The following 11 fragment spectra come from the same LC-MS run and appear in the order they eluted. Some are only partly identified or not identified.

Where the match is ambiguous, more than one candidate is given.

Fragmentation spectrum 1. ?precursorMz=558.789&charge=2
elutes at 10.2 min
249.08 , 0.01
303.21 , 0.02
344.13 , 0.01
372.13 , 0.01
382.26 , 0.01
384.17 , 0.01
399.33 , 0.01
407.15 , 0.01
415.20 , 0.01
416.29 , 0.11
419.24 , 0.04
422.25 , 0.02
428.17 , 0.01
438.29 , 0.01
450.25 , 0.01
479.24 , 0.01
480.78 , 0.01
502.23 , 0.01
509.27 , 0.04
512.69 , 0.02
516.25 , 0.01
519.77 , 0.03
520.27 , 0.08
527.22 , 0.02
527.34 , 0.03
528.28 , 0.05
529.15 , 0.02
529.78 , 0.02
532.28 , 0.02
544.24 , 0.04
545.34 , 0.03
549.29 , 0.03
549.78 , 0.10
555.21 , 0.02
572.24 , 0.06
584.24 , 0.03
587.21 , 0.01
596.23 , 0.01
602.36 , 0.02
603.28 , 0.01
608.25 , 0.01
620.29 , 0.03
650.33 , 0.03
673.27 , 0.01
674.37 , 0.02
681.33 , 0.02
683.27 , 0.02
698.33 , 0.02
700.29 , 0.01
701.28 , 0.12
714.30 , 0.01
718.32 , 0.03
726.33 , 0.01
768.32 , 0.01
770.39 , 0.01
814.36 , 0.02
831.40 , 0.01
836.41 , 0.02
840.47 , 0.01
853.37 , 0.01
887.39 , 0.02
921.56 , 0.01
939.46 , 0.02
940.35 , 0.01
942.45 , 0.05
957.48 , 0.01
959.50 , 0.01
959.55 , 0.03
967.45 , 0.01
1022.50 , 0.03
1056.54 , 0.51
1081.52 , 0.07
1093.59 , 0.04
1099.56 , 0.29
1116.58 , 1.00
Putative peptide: VYREELKR and an aluminium ion in place of three protons (+23.958 Da), position not fixed by the fragments
Match confidence: 90%
Neutral mass: 1115.563 Da
Peak annotations: 303.21 (y2 +KR), 416.29 (y3 +L), 545.34 (y4 +E), 698.33 (y5 +E(+23.96)), 509.27 (y7++ +YR), 419.24 (b3 +VYR), 572.24 (b4 +E(+23.96)), 701.28 (b5 +E), 814.36 (b6 +L), 942.45 (b7 +K), 527.34 (y4-H2O), 555.21 (b4-NH3), 683.27 (b5-H2O), 549.78 (p-H2O++)

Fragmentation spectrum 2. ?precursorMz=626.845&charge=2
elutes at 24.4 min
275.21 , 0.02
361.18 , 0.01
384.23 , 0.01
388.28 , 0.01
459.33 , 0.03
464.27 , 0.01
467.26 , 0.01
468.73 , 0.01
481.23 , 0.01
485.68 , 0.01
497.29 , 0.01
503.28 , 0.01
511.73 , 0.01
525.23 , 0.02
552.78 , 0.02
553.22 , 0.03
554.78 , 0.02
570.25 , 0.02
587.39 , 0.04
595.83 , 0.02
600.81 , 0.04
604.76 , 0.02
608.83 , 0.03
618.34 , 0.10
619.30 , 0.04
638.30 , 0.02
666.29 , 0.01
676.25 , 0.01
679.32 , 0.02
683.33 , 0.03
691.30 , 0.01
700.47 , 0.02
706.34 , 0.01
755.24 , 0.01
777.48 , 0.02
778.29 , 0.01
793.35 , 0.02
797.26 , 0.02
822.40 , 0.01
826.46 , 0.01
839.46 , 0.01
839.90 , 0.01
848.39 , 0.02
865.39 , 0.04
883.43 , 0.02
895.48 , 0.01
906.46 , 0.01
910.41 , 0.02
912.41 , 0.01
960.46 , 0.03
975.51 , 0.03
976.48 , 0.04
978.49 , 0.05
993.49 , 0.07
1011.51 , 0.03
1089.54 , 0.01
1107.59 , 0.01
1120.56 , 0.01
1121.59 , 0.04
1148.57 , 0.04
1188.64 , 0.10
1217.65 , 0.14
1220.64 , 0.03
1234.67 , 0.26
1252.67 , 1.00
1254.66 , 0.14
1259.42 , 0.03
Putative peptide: LKGDDLQAIKK + an aluminium ion in place of three protons (+23.958 Da) (site open)
Match confidence: 90%
Neutral mass: 1251.675 Da
Peak annotations: 275.21 (y2 +KK), 459.33 (y4 +AI), 587.39 (y5 +Q), 700.47 (y6 +L), 839.46 (y7 +D(+23.96)), 1011.51 (y9 +GD), 553.22 (b5), 666.29 (b6 +L), 865.39 (b8 +QA), 978.49 (b9 +I), 993.49 (y9-H2O), 1121.59 (y10-H2O), 960.46 (b9-H2O), 481.23 (b9-NH3++), 1089.54 (b10-NH3), 525.23 (a5), 618.34 (p-NH3++)

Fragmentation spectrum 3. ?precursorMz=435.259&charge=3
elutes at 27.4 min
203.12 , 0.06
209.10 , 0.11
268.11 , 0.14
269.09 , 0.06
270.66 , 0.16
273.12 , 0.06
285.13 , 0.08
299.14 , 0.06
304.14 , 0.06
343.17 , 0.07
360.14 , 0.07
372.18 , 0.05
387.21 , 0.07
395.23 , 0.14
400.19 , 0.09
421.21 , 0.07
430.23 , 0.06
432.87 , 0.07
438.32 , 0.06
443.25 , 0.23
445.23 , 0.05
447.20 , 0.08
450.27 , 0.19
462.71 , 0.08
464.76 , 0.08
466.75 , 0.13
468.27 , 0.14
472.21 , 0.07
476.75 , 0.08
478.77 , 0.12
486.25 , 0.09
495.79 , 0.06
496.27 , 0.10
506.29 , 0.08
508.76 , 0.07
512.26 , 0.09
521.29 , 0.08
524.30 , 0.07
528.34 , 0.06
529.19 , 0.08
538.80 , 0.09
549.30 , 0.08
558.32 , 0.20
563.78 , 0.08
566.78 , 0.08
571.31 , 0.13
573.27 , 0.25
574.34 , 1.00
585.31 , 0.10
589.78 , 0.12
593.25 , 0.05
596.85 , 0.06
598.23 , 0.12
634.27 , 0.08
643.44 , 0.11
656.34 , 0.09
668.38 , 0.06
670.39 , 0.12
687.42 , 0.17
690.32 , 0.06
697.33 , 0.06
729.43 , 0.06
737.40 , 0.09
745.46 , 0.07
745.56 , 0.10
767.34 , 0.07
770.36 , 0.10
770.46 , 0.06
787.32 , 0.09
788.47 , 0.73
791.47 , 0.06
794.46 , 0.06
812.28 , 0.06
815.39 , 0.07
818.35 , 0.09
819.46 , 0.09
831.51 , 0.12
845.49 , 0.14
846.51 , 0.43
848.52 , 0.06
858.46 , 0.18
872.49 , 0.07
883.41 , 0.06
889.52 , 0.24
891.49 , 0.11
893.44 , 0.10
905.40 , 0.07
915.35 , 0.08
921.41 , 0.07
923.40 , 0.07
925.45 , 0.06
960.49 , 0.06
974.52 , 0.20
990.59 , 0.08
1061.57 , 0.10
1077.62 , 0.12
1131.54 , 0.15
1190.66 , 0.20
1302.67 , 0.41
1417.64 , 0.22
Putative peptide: IISTTTLNKR(+0.98)R
Match confidence: 50%
Competing matches: IISTTTLN(+0.98)KRR (20%); IISTTTLNKRR(+0.98) (15%)
Positional isomers that this scan does not fully resolve.
Neutral mass: 1302.755 Da
Peak annotations, taking the likeliest candidate: 574.34 (y4), 687.42 (y5 +L), 788.47 (y6 +T), 889.52 (y7 +T), 495.79 (y8++ +T), 670.39 (y5-NH3), 770.46 (y6-H2O), 872.49 (y7-NH3)

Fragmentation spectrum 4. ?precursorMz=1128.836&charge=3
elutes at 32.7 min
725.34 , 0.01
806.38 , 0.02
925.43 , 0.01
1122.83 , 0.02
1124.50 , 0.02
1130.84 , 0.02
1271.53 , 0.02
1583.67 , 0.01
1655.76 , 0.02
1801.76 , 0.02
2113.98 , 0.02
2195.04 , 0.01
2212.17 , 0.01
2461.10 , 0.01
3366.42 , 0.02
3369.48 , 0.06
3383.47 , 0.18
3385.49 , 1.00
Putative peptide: AHQTGETVTGSGTQTQAGATQTVEQDS(+27.99)SHQTGR
Match confidence: 10%
Competing matches: AHQTGETVTGSGTQTQAGATQTVEQDSS(+27.99)HQTGR (10%); AHQTGETVTGSGTQTQAGATQTVEQDSSHQT(+27.99)GR (10%)
Positional isomers that this scan does not fully resolve.
Neutral mass: 3383.486 Da
Peak annotations, taking the likeliest candidate: 925.43 (b9), 1655.76 (b17), 2113.98 (b22), 1583.67 (y14-H2O), 806.38 (b8-H2O), 2195.04 (b23-H2O), 1122.83 (p-H2O+++)

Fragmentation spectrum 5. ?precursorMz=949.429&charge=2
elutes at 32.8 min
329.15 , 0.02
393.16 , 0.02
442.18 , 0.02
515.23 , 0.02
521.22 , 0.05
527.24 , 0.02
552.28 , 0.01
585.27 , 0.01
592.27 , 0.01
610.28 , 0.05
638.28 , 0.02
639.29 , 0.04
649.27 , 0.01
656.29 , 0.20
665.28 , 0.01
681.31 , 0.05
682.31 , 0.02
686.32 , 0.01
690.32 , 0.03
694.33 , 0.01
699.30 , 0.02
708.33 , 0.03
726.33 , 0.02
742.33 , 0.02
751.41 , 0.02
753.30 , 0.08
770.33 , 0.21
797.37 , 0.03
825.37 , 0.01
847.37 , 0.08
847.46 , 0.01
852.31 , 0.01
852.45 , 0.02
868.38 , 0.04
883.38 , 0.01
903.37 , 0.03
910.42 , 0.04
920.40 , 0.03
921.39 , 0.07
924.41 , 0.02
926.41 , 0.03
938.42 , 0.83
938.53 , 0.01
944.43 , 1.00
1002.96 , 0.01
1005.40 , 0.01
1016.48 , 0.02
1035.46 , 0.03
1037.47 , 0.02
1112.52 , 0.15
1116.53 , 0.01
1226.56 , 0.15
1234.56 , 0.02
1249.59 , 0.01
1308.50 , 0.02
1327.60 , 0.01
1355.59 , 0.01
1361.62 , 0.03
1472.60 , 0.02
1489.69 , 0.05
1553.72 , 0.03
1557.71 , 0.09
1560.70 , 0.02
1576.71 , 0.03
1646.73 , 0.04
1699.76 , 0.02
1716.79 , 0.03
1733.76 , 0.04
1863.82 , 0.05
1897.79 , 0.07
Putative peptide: AGEAPTENPAP(+15.99)PTQQSSAE
Match confidence: 30%
Competing matches: AGEAPTENP(+15.99)APPTQQSSAE (20%); AGEAPTENPAPP(+15.99)TQQSSAE (10%)
Positional isomers that this scan does not fully resolve.
Neutral mass: 1896.843 Da
Peak annotations, taking the likeliest candidate: 393.16 (y4), 521.22 (y5 +Q), 649.27 (y6 +Q), 847.37 (y8 +PT), 329.15 (b4), 527.24 (b6 +PT), 656.29 (b7 +E), 770.33 (b8 +N), 938.42 (b10 +PA), 1249.59 (b13 +P(+15.99)PT), 638.28 (b7-H2O), 753.30 (b8-NH3), 920.40 (b10-H2O), 921.39 (b10-NH3), 1733.76 (b18-NH3), 742.33 (a8), 910.42 (a10), 610.28 (int. PTENPA)

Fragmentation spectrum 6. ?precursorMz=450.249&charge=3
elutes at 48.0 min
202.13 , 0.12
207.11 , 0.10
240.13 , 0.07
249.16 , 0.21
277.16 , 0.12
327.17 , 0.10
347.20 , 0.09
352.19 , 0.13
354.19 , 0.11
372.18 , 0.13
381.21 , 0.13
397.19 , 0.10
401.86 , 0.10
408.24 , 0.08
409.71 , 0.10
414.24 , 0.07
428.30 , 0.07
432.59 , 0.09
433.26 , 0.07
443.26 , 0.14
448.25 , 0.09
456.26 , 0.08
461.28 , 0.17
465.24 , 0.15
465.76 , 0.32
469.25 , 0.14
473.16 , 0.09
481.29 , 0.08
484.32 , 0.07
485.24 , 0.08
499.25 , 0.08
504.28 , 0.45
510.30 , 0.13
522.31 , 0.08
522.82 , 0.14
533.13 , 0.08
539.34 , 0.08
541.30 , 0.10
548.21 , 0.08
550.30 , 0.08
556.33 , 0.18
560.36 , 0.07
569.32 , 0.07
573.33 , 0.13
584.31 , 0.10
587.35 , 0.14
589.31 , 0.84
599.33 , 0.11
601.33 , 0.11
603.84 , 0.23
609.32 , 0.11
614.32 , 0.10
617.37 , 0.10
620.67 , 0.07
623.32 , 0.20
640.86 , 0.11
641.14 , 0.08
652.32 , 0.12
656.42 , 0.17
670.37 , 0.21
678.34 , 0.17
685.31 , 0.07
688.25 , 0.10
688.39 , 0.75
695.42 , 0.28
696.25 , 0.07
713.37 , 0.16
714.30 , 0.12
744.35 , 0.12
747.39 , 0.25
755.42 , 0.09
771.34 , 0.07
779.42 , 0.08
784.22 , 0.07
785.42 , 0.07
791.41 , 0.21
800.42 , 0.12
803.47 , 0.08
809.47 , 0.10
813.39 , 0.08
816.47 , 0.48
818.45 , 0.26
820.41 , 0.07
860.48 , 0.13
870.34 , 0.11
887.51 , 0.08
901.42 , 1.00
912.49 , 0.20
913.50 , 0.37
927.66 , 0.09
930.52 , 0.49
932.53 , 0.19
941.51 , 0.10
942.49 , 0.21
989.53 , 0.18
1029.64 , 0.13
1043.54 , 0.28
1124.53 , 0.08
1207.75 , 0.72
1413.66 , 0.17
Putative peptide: AAYLNKVELEAK
Match confidence: 99%
Monoisotopic mass: 1347.7398 Da | Neutral mass: 1347.725 Da | Order not fixed by the main ion series: E8-K12
Peak annotations: 589.31 (y5), 688.39 (y6 +V), 816.47 (y7 +K), 930.52 (y8 +N), 465.76 (y8++), 522.31 (y9++ +L), 603.84 (y10++ +Y), 670.37 (y6-H2O), 913.50 (y8-NH3)

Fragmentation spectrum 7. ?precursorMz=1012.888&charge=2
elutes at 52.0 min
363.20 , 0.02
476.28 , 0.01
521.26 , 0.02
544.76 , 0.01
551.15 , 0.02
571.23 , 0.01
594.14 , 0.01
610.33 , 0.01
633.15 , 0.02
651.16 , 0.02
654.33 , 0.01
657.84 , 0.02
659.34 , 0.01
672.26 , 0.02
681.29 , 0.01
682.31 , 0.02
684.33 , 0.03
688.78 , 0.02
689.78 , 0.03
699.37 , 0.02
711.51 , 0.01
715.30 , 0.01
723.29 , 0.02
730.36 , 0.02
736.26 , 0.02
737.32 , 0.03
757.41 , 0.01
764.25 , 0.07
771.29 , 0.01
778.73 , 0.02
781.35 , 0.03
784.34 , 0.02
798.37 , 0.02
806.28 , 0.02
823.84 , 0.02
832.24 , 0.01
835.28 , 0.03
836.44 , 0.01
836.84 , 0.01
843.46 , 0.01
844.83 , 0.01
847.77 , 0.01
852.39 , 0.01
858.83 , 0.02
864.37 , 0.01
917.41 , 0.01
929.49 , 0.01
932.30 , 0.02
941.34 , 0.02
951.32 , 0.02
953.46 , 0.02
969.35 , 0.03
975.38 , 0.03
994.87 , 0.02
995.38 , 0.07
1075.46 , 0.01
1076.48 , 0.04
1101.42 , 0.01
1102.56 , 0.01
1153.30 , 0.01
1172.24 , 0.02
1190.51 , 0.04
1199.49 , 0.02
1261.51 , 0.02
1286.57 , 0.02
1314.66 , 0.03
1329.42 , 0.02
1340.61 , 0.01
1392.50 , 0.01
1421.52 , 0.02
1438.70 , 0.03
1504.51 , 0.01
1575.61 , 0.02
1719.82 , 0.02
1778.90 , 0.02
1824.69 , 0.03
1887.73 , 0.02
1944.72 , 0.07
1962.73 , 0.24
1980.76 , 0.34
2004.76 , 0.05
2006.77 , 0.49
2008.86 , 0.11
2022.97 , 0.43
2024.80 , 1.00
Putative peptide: GSM(+15.99)YDGLADNYNYGTTSR + an aluminium ion in place of three protons (+23.958 Da) (site open)
Match confidence: 40%
Neutral mass: 2023.761 Da
Peak annotations: 363.20 (y3 +TSR), 521.26 (y5 +GT), 684.33 (y6 +Y), 798.37 (y7 +N), 1075.46 (y9 +NY), 1190.51 (y10 +D), 1261.51 (y11 +A), 594.14 (b5), 651.16 (b6 +G), 764.25 (b7 +L), 835.28 (b8 +A), 1504.51 (b13), 781.35 (y7-NH3), 858.83 (y15-NH3++), 975.38 (y17-H2O++), 633.15 (b6-H2O), 771.29 (b8-CH4SO), 932.30 (b9-H2O)

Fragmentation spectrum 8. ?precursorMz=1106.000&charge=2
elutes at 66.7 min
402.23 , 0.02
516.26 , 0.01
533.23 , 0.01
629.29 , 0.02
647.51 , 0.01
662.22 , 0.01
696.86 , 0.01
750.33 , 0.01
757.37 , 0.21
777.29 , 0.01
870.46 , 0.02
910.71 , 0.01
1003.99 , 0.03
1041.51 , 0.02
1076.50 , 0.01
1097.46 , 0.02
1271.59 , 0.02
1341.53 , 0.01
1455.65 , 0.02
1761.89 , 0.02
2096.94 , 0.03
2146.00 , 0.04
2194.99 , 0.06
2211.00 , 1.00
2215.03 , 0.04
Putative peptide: NGM(+15.99)TLLMM(+31.99)GSADALPEEPSAK
Match confidence: 20%
Competing matches: NGM(+15.99)TLLM(+31.99)MGSADALPEEPSAK (20%)
Positional isomers that this scan does not fully resolve.
Neutral mass: 2209.985 Da
Peak annotations, taking the likeliest candidate: 402.23 (y4), 757.37 (y7 +PEE), 870.46 (y8 +L), 1271.59 (y13), 2096.94 (y20), 533.23 (b5), 1341.53 (b13), 629.29 (b6-NH3), 1097.46 (p-NH3++)

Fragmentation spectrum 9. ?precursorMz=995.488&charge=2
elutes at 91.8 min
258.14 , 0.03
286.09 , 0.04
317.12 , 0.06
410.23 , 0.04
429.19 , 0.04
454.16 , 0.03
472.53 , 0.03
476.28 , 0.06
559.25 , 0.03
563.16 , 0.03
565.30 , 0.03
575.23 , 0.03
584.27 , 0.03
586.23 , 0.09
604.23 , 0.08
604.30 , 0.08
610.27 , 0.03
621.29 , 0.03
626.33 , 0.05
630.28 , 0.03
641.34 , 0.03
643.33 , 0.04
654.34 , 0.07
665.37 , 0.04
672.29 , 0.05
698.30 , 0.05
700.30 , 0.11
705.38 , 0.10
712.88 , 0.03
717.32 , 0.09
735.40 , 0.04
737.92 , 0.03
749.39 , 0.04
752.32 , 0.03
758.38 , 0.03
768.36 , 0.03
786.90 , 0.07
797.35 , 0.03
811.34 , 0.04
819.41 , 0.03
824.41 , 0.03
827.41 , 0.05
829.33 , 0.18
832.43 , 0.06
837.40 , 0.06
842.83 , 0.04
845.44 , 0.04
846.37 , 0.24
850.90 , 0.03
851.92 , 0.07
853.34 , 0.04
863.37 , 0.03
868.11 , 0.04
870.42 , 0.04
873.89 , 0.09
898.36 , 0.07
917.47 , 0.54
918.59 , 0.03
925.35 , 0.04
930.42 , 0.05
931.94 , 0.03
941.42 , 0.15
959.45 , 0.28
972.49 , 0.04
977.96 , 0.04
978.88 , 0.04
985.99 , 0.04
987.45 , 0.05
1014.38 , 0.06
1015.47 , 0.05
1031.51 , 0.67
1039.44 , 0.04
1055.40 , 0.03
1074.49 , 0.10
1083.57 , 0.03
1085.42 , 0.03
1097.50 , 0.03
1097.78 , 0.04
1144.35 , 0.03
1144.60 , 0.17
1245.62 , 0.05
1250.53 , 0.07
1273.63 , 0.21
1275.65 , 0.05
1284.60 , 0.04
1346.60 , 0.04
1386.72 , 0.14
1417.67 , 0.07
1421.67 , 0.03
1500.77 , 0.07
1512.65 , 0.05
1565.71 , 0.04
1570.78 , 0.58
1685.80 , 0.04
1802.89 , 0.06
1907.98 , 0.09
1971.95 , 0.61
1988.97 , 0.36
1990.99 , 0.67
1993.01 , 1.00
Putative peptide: DTANW(+15.99)LEINPDTGAISTR
Match confidence: 35%
Neutral mass: 1988.961 Da
Peak annotations: 476.28 (y4), 705.38 (y7 +TGA), 917.47 (y9 +PD), 1031.51 (y10 +N), 1144.60 (y11 +I), 1273.63 (y12 +E), 1386.72 (y13 +L), 851.92 (y15++ +NW(+15.99)), 604.23 (b5), 717.32 (b6 +L), 846.37 (b7 +E), 959.45 (b8 +I), 1570.78 (y14-H2O), 1685.80 (y15-NH3), 586.23 (b5-H2O), 700.30 (b6-NH3), 829.33 (b7-NH3), 941.42 (b8-H2O), 559.25 (int. NW(+15.99)LE)

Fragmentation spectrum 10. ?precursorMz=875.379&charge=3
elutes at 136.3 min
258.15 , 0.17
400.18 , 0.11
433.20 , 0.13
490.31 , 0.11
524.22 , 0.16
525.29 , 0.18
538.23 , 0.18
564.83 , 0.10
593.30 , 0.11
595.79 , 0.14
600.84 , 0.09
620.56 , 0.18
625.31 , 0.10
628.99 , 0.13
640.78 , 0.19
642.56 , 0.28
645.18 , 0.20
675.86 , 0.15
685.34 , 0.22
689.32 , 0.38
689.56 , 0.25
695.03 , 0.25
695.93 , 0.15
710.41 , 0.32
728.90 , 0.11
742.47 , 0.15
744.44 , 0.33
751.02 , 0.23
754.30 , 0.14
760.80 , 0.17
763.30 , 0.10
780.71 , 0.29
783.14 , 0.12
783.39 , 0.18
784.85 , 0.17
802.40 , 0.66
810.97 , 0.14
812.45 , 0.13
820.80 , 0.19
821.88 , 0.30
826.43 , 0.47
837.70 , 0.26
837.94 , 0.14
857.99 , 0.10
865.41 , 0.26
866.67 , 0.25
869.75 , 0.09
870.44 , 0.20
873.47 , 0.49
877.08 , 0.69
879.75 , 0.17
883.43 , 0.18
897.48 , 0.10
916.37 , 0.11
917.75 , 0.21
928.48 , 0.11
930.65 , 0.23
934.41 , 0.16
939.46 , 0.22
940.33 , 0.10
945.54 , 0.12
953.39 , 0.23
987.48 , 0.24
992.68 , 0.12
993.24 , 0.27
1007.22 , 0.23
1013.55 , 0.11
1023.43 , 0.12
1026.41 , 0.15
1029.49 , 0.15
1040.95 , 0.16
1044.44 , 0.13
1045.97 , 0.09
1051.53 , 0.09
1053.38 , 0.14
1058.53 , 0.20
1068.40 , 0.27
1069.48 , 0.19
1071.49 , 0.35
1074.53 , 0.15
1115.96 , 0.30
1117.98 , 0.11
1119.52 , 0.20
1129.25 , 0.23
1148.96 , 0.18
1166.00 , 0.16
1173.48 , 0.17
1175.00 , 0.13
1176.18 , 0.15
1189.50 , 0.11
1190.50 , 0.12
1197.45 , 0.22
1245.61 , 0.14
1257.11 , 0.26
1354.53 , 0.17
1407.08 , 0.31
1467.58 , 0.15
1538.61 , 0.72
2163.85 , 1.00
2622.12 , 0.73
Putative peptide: IYDDDFFQNLDGVANALDNVDAR and an aluminium ion in place of three protons (+23.958 Da), position not fixed by the fragments
Match confidence: 40%
Neutral mass: 2623.115 Da
Peak annotations: 689.32 (y6), 802.40 (y7 +L), 987.48 (y9 +NA), 1058.53 (y10 +A), 940.33 (b7), 1068.40 (b8 +Q), 1467.58 (b12), 1166.00 (y21-NH3++)

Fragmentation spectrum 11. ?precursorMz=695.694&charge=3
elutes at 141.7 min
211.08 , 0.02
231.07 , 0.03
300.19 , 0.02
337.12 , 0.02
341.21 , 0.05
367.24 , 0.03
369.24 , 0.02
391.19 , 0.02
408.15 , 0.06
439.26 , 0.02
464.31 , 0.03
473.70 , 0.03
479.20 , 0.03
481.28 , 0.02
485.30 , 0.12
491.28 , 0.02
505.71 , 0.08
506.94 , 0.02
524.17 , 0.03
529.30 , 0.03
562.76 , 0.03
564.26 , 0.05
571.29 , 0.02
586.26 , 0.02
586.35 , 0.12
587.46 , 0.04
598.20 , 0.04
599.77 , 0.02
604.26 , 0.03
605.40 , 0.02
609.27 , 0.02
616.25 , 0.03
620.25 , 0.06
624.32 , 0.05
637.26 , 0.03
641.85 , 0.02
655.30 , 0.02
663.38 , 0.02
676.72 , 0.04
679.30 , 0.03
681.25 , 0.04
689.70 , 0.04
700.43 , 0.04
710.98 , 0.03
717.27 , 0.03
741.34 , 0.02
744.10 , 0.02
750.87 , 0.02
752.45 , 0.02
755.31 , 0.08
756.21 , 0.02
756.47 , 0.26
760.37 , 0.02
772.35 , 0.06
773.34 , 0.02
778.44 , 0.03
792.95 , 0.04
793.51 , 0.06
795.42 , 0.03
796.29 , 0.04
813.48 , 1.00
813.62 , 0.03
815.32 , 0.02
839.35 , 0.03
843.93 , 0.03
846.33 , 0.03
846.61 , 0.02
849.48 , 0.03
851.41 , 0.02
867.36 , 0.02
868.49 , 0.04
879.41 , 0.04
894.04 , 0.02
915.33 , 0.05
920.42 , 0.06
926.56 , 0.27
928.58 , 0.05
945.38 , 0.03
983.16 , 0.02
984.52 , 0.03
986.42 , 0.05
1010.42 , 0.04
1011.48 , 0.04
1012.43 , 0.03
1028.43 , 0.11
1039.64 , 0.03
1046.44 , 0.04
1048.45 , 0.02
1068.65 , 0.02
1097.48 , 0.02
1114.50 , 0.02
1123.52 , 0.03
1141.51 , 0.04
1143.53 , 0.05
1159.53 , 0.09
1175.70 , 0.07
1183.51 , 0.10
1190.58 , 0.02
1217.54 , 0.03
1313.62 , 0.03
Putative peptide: ISFDEYW(+3.99)TLIGGITGPIAK
Match confidence: 40%
Neutral mass: 2084.060 Da
Peak annotations: 485.30 (y5), 586.35 (y6 +T), 756.47 (y8 +GI), 813.48 (y9 +G), 926.56 (y10 +I), 1039.64 (y11 +L), 755.31 (b6), 945.38 (b7 +W(+3.99)), 1046.44 (b8 +T), 1159.53 (b9 +L), 341.21 (y7-H2O++), 1028.43 (b8-H2O), 1141.51 (b9-H2O), 689.70 (p-H2O+++)

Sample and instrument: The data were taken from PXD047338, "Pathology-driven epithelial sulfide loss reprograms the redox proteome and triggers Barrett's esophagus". Derived from Homo sapiens. Cleaved with trypsin. Analysis was carried out on timsTOF Pro 2.